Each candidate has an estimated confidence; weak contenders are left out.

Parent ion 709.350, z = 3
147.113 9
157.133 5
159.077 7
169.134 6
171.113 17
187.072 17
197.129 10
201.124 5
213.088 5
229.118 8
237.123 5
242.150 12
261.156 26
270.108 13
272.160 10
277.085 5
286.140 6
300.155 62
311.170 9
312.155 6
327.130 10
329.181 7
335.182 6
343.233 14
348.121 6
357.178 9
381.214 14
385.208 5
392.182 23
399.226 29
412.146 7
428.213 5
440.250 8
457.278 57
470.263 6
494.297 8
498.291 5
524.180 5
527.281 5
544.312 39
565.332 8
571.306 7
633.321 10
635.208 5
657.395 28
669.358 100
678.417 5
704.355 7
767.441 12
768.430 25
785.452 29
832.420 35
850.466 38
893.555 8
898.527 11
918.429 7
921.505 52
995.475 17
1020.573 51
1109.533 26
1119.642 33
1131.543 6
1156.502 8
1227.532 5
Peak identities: 147.113 -> y1 | 171.113 -> b2 | 242.150 -> b3 | 300.155 -> internal LAD | 311.170 -> internal NPV | 327.130 -> internal PDN | 329.181 -> a4 | 335.182 -> y6^2 | 343.233 -> y3 | 348.121 -> internal AM(+15.99)E | 357.178 -> b4 | 440.250 -> y4-NH3 | 457.278 -> y4 | 571.306 -> b6 | 669.358 -> y6 | 832.420 -> y7 | 918.429 -> b9 | 995.475 -> y8 | 1109.533 -> y9 | 1131.543 -> b11
Best hit: GLADTLAM(+15.99)EVNYYPDNPVK 90%
PTMs: oxidation on M8 | Molecular formula: C94H144N22O32S | Theoretical neutral mass: 2125.0038 Da | Matched intensity: 41% | Cleavages seen: 12 of 18 | Source protein: 3-dehydrosphinganine reductase (SMACR_06713, A0A8S8ZV99) | Protein's organism: Sordaria macrospora | Order not fixed by the main ion series: G1-L2, T5-L6, A7-E9, P14-D15, P17-V18

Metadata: The sample under study is from Sordaria macrospora. The sample: material: mycelium; medium: biomalt maize medium (BMM), liquid; time: 3 days growth; extract: anti-TagRFP-T pulldown, in-gel tryptic digest. For digestion, trypsin was used. The instrument used was Q Exactive HF. Processing: isotope clusters collapsed and converted to charge 1; other peaks left as measured.